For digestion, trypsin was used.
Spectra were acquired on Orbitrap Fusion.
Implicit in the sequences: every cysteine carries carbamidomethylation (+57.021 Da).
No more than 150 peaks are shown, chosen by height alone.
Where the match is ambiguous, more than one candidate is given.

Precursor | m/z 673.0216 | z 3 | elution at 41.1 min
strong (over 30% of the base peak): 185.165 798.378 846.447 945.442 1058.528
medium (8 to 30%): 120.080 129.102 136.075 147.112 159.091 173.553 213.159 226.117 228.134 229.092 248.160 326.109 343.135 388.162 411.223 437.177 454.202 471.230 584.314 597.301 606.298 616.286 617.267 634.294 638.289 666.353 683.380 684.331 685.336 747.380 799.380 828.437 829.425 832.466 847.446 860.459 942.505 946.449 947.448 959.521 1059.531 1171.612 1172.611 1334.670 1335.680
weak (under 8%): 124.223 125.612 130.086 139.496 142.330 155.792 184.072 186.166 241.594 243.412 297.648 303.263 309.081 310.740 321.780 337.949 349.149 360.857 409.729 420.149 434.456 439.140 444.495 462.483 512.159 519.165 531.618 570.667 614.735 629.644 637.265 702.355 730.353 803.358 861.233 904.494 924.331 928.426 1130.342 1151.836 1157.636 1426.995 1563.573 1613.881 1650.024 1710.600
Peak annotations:
120.080,Imm-F
129.102,y(1)-H2O
130.086,y(1)-NH3
136.075,Imm-Y
147.112,y(1)
159.091,Imm-W
185.165,a(2)
186.166,a(2) isotope
213.159,b(2)
228.134,int. IN
229.092,int. NN
248.160,y(2)
343.135,int. NNN
349.149,int. FNS
388.162,int. NSW
411.223,y(3)
471.230,int. NNNK
597.301,y(4)
666.353,b(6)-NH3
683.380,b(6)
684.331,y(5)
685.336,y(5) isotope
798.378,y(6)
799.380,y(6) isotope
828.437,b(7)-H2O
829.425,b(7)-NH3
846.447,b(7)
847.446,b(7) isotope
928.426,y(7)-NH3
942.505,b(8)-NH3
945.442,y(7)
946.449,y(7) isotope
947.448,y(7) 2nd isotope
959.521,b(8)
1058.528,y(8)
1059.531,y(8) isotope
1171.612,y(9)
1172.611,y(9) isotope
1334.670,y(10)
1335.680,y(10) isotope
Top candidate: VINNNKYILFNSWYTK
Estimated confidence: high, 99%
Close rivals: none
Calculated monoisotopic mass: 2016.0469 Da
Precursor mass error: -1.9 ppm
Bonds covered: 11 of 15
Observed mass: 2016.043 Da
Order not fixed by the main ion series: V1-I2, N3-K6